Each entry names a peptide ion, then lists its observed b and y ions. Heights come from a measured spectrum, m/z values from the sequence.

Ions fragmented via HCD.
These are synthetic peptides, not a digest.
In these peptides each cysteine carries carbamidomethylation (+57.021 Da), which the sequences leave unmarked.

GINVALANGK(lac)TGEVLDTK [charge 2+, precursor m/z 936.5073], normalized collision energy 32
147.113 33 y1
171.113 39 b2
248.160 32 y2
285.156 100 b3
363.187 24 y3
384.224 28 b4
455.261 25 b5
476.271 24 y4
560.298 18 y10^2
568.345 9 b6
575.340 15 y5
617.320 1 y11^2
639.382 10 b7
649.341 1 b13^2
709.380 1 y13^2
753.425 13 b8
755.417 21 b15^2
761.404 18 y7
794.433 2 y15^2
810.447 3 b9
862.452 23 y8
863.455 10 b17^2
1010.563 2 b10
1062.568 2 y9
1111.611 2 b11
1119.589 16 y10
1168.632 1 b12
1233.632 30 y11
1304.669 37 y12
1417.753 14 y13
1488.790 16 y14

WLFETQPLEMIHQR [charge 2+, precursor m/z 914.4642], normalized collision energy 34
175.119 14 y1
300.171 33 b2
303.178 9 y2
440.236 12 y3
447.239 8 b3
512.274 3 y8^2
553.320 7 y4
576.282 3 b4
677.329 1 b5
684.361 15 y5
813.404 7 y6
926.488 6 y7
1023.540 100 y8
1151.599 15 y9
1252.647 24 y10
1381.689 13 y11
1528.758 20 y12
1641.842 2 y13

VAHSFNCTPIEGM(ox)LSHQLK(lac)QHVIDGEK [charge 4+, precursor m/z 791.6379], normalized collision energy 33
147.113 28 y1
171.113 6 b2
308.172 53 b3
328.661 13 b6^2
333.177 81 y3
395.204 20 b4
399.211 10 y7^2
448.204 46 y4
530.946 7 y13^3
542.272 20 b5
561.288 51 y5
563.299 8 y9^2
636.660 13 y16^3
656.315 44 b6
660.356 39 y6
679.674 9 y17^3
749.719 40 y19^3
752.399 19 y12^2
795.915 29 y13^2
797.415 40 y7
852.457 21 y14^2
925.474 16 y8
925.975 16 y15^2
954.486 53 y16^2
1019.007 57 y17^2
1019.977 6 b18^2
1075.549 24 y18^2
1124.076 100 y19^2
1125.590 43 y9
1174.599 10 y20^2
1238.674 22 y10
1366.733 18 y11
1503.791 13 y12
1590.823 11 y13

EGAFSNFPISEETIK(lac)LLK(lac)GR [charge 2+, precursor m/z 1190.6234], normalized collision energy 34
175.119 23 y1
187.071 7 b2
232.140 9 y2
258.108 12 b3
432.257 16 y3
545.341 8 y4
658.425 13 y5
753.320 6 b7
858.541 21 y6
963.457 12 b9
1072.672 11 y8
1201.715 8 y9
1330.758 12 y10
1417.790 35 y11
1627.927 100 y13
1774.995 7 y14

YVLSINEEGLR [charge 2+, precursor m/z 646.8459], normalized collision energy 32
175.119 18 y1
263.139 78 b2
288.203 2 y2
345.224 10 y3
376.223 7 b3
415.722 1 y7^2
459.238 1 y8^2
463.255 5 b4
474.267 9 y4
515.780 3 y9^2
565.314 1 y10^2
603.310 11 y5
690.382 1 b6
717.353 40 y6
830.437 30 y7
917.469 74 y8
1030.553 100 y9
1118.573 1 b10
1129.621 5 y10

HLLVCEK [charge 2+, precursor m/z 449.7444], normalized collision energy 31
147.113 50 y1
232.155 1 b4^2
251.150 100 b2
276.155 21 y2
312.170 6 b5^2
364.234 21 b3
381.215 1 y6^2
436.186 56 y3
463.303 20 b4
535.254 27 y4
623.333 10 b5
648.339 99 y5
752.376 11 b6
761.423 57 y6